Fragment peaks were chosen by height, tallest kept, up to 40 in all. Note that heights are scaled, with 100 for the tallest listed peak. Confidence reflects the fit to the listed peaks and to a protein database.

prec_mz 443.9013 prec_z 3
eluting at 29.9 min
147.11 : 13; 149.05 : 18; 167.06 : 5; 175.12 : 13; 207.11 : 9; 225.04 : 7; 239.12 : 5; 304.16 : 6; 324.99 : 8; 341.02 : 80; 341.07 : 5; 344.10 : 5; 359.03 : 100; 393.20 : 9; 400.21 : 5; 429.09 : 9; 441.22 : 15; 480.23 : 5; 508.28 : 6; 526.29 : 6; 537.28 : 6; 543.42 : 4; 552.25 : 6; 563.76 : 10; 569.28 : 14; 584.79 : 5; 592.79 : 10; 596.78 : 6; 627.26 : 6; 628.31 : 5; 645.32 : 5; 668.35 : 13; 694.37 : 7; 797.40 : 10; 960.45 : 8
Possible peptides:
1. KQLYEVQHER | 0.99
Modified residues: none
Chemical formula: C58H92N18O18
Calculated mass: 1328.6837 Da
Precursor mass error: -1.2 ppm
Intensity explained: 24%
Bond coverage: 8 of 9
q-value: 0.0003
Precursor neutral mass: 1328.682 Da
Residues the ladder does not order: K1-Q2
Annotated peaks:
147.11 : 13 unknown; 149.05 : 18 unknown; 167.06 : 5 unknown; 175.12 : 13 y1; 207.11 : 9 unknown; 225.04 : 7 unknown; 239.12 : 5 unknown; 304.16 : 6 y2; 324.99 : 8 unknown; 341.02 : 80 unknown; 341.07 : 5 unknown; 344.10 : 5 unknown; 359.03 : 100 unknown; 393.20 : 9 unknown; 400.21 : 5 unknown; 429.09 : 9 unknown; 441.22 : 15 y3; 480.23 : 5 unknown; 508.28 : 6 unknown; 526.29 : 6 unknown; 537.28 : 6 y8++; 543.42 : 4 unknown; 552.25 : 6 y4-NH3; 563.76 : 10 unknown; 569.28 : 14 y4; 584.79 : 5 unknown; 592.79 : 10 y9-NH3++; 596.78 : 6 unknown; 627.26 : 6 unknown; 628.31 : 5 unknown; 645.32 : 5 b5-NH3; 668.35 : 13 y5; 694.37 : 7 unknown; 797.40 : 10 y6; 960.45 : 8 y7

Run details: Organism(s): Mus musculus. Cleavage enzyme: trypsin. Measured on Orbitrap Exploris 480 (HCD).